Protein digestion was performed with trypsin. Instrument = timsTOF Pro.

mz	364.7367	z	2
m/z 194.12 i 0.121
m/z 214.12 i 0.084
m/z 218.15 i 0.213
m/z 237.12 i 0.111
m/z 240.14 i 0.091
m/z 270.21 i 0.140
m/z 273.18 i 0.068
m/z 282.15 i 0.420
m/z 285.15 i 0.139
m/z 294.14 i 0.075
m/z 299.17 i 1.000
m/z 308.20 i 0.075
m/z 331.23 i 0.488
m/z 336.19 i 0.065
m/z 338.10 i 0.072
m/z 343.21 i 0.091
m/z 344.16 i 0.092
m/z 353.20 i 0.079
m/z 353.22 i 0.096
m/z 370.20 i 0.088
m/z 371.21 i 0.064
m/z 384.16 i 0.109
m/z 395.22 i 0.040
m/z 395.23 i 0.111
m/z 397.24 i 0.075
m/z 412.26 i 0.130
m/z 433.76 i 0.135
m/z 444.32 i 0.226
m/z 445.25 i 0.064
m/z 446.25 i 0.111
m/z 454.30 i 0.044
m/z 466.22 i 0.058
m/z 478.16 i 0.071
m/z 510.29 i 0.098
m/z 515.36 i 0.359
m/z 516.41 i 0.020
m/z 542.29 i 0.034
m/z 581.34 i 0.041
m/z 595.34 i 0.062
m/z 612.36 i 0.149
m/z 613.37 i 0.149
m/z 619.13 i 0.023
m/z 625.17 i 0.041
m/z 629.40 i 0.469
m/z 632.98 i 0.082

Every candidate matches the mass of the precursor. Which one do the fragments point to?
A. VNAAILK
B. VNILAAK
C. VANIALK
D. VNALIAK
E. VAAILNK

Candidate D, VNALIAK. Count of matched b and y ions: 5 for A, 4 for B, 4 for C, 7 for D and 1 for E.

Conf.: 0.99
Fragment matches: b2+ 214.12; y2+ 218.15; b3+ 285.15; internal NAL 299.17; y3+ 331.23; internal NALI 412.26; y4+ 444.32; y5+ 515.36; y6-NH3+ 612.36; y6+ 629.40